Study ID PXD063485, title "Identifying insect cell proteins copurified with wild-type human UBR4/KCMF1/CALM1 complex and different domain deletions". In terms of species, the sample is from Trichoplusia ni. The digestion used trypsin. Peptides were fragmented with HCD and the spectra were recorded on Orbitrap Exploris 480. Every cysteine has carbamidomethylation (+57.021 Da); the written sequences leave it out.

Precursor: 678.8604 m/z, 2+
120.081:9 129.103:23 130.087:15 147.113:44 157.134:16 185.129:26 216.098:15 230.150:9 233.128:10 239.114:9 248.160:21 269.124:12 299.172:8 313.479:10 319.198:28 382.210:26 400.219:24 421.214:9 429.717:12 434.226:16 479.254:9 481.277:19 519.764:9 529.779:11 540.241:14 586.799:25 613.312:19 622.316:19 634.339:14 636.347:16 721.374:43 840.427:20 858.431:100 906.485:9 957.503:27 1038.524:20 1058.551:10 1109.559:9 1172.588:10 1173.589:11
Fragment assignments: 147.11 is y1, 248.16 is y2, 319.20 is y3, 434.23 is y4, 634.34 is y6, 721.37 is y7, 858.43 is y8, 429.72 is y8++, 957.50 is y9, 479.25 is y9++, 1058.55 is y10, 529.78 is y10++, 1172.59 is y11, 586.80 is y11++, 622.32 is y12++, 185.13 is b2, 299.17 is b3, 400.22 is b4, 636.35 is b6, 1038.52 is b10, 519.76 is b10++, 1109.56 is b11, 129.10 is y1-H2O, 130.09 is y1-NH3, 230.15 is y2-H2O, 840.43 is y8-H2O, 613.31 is y12-H2O++, 382.21 is b4-H2O, 481.28 is b5-H2O, 157.13 is a2, 216.10 is int. NT, 1173.59 is y11 M+1
Proposed sequence: LANTVHSTVDATK (99%)
Mods: none
Mass error: +1.3 ppm
Cleavages seen: 11 of 12
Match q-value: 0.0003
From protein: Perilipin-4-like isoform X1 (LOC113502218, A0A7E5WFK9)
Location: 842-854
Neutral mass: 1355.706 Da
Termini: one end was not made by the enzyme
Stretches of unproven order: T8-V9